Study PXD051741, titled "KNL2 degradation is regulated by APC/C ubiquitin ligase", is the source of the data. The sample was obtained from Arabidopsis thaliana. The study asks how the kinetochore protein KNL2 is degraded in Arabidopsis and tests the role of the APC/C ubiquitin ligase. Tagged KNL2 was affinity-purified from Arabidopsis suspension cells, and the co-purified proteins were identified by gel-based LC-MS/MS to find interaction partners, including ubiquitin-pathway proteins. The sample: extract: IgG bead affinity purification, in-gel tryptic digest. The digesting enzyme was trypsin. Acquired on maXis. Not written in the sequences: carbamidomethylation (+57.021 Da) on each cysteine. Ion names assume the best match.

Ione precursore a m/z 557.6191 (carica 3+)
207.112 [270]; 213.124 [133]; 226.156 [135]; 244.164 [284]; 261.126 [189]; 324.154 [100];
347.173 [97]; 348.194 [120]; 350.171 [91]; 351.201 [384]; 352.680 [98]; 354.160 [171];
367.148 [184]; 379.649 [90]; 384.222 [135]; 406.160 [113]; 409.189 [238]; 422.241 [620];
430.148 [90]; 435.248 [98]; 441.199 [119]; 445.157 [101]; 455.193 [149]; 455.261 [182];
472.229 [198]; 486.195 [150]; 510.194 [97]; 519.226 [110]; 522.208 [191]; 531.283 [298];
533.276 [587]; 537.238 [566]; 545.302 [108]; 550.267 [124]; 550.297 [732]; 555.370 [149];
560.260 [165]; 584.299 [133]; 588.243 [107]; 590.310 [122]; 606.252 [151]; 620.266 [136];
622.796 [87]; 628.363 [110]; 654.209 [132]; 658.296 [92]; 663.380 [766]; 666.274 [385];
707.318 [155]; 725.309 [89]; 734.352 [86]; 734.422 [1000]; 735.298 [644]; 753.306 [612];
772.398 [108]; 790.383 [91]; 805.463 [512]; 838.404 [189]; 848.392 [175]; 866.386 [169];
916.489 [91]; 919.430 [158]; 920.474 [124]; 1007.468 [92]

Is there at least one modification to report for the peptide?
No, none.

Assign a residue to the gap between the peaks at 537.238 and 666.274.
The gap equals 129.036 and corresponds to glutamate (E), which has a residue mass of 129.043.

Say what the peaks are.
351.201 is y3; 422.241 is y4; 550.297 is y5; 663.380 is y6; 734.422 is y7; 805.463 is y8; 261.126 is b2; 537.238 is b4; 666.274 is b5; 753.306 is b6; 866.386 is b7; 533.276 is y5-NH3; 519.226 is b4-H2O; 735.298 is b6-H2O; 848.392 is b7-H2O; 919.430 is b8-H2O; 725.309 is a6; 347.173 is internal-QAF; 384.222 is internal-AAIQ; 406.160 is internal-FEE

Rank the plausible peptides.
  PYFEESLAAIQAFGK: firm

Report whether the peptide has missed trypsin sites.
None.